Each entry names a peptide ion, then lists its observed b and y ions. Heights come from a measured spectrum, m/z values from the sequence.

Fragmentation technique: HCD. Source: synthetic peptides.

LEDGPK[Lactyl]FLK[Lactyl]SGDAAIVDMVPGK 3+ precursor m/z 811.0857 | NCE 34
147.113|0.100 "y(1)"
204.134|0.122 "y(2)"
243.134|0.076 "b(2)"
301.187|1.000 "y(3)"
358.161|0.033 "b(3)"
400.255|0.069 "y(4)"
531.296|0.057 "y(5)"
646.323|0.090 "y(6)"
712.351|0.110 "b(6)"
730.377|0.034 "y(14) 2+"
745.391|0.204 "y(7)"
858.475|0.071 "y(8)"
859.420|0.073 "b(7)"
929.512|0.043 "y(9)"
972.504|0.075 "b(8)"
1000.550|0.027 "y(10)"
1172.598|0.089 "y(12)"
1172.620|0.089 "b(9)"
1259.630|0.080 "y(13)"
1259.652|0.080 "b(10)"
1573.774|0.022 "b(14)"

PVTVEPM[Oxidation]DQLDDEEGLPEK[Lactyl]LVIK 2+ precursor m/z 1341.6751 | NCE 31
147.113|0.231 "y(1)"
197.128|0.291 "b(2)"
260.197|0.233 "y(2)"
298.176|0.571 "b(3)"
359.265|0.133 "y(3)"
397.245|0.235 "b(4)"
472.349|0.104 "y(4)"
526.287|0.549 "b(5)"
623.340|0.059 "b(6)"
672.465|0.052 "y(5)"
770.375|0.064 "b(7)"
885.402|0.085 "b(8)"
898.561|1.000 "y(7)"
1011.645|0.060 "y(8)"
1013.461|0.020 "b(9)"
1068.666|0.079 "y(9)"
1079.035|0.424 "y(18) 2+"
1106.004|0.051 "b(19) 2+"
1197.709|0.095 "y(10)"
1241.572|0.042 "b(11)"
1326.751|0.114 "y(11)"
1441.778|0.123 "y(12)"
1485.641|0.011 "b(13)"
1556.805|0.084 "y(13)"
1669.889|0.180 "y(14)"
1784.789|0.079 "b(16)"
1797.948|0.010 "y(15)"

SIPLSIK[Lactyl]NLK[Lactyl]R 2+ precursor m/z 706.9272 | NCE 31
175.119|0.725 "y(1)"
201.123|0.503 "b(2)"
298.176|0.531 "b(3)"
375.235|0.287 "y(2)"
401.743|0.018 "y(5) 2+"
411.260|0.064 "b(4)"
458.285|0.031 "y(6) 2+"
463.271|0.004 "b(8) 2+"
488.319|0.173 "y(3)"
501.801|0.141 "y(7) 2+"
558.343|0.045 "y(8) 2+"
602.362|0.272 "y(4)"
606.869|1.000 "y(9) 2+"
611.376|0.031 "b(6)"
663.411|0.064 "y(10) 2+"
802.478|0.510 "y(5)"
915.562|0.303 "y(6)"
1002.594|0.905 "y(7)"
1038.619|0.015 "b(9)"
1115.678|0.312 "y(8)"
1212.731|0.476 "y(9)"

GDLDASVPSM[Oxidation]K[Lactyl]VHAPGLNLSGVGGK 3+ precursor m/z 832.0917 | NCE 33
147.113|0.192 "y(1)"
173.056|0.073 "b(2)"
204.134|0.089 "y(2)"
261.156|0.292 "y(3)"
286.140|0.121 "b(3)"
360.224|0.080 "y(4)"
401.167|0.149 "b(4)"
417.246|0.145 "y(5)"
472.204|0.084 "b(5)"
504.278|0.113 "y(6)"
559.236|0.099 "b(6)"
617.362|0.076 "y(7)"
658.304|0.027 "b(7)"
731.405|0.062 "y(8)"
753.425|0.047 "y(15) 2+"
826.943|0.055 "y(16) 2+"
870.459|0.109 "y(17) 2+"
901.510|0.040 "y(10)"
918.985|1.000 "y(18) 2+"
968.520|0.093 "y(19) 2+"
998.563|0.875 "y(11)"
1012.036|0.073 "y(20) 2+"
1047.554|0.078 "y(21) 2+"
1069.600|0.289 "y(12)"
1105.068|0.062 "y(22) 2+"
1161.610|0.053 "y(23) 2+"
1206.659|0.465 "y(13)"
1305.727|0.103 "y(14)"
1505.844|0.037 "y(15)"

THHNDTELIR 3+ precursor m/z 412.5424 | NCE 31
175.119|0.728 "y(1)"
188.590|0.015 "b(3) 2+"
201.147|0.034 "y(3) 2+"
239.114|0.157 "b(2)"
245.611|0.161 "b(4) 2+"
265.668|0.007 "y(4) 2+"
288.203|0.452 "y(2)"
303.125|0.753 "b(5) 2+"
316.192|0.012 "y(5) 2+"
353.649|0.156 "b(6) 2+"
376.173|0.225 "b(3)"
401.287|1.000 "y(3)"
418.170|0.085 "b(7) 2+"
474.712|0.002 "b(8) 2+"
499.257|0.138 "y(8) 2+"
530.330|0.739 "y(4)"
567.786|0.122 "y(9) 2+"
605.243|0.081 "b(5)"
631.377|0.341 "y(5)"
706.290|0.046 "b(6)"
746.404|0.066 "y(6)"
835.333|0.032 "b(7)"
860.447|0.029 "y(7)"
948.417|0.019 "b(8)"
997.506|0.006 "y(8)"